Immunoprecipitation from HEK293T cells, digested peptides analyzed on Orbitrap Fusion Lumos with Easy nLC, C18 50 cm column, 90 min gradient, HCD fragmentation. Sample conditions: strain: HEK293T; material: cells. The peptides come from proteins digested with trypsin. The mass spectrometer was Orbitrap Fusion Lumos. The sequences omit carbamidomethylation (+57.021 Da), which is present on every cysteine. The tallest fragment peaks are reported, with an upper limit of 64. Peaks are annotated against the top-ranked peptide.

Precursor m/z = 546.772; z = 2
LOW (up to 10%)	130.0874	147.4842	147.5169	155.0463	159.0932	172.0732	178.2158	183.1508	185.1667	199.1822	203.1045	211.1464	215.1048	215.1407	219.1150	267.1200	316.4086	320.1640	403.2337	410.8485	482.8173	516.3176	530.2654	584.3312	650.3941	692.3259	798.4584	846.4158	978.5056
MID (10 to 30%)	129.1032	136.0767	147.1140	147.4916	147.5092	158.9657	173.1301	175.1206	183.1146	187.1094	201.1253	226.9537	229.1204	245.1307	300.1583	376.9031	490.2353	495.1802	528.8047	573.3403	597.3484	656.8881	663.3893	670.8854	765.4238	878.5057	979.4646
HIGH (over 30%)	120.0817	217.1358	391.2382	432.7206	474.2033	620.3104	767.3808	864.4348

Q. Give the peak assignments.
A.
y1 147.1140
y3 391.2382
y6 620.3104
y7 767.3808
y8 864.4348
y8 2+ 432.7206
y9 979.4646
y9 2+ 490.2353
b2 229.1204
b5 530.2654
y1-H2O 129.1032
y1-NH3 130.0874
y8-H2O 846.4158
a2 201.1253
PF-CO internal 217.1358
PF internal 245.1307
PFGGD internal 474.2033
Imm-F 120.0817

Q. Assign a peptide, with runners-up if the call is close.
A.
1) IDPFGGDPFK	0.99

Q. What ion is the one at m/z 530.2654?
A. For m/z 530.2654, the assignment is b5: the first 5 residues (IDPFG), charge 1+.

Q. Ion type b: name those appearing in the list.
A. b2 and b5.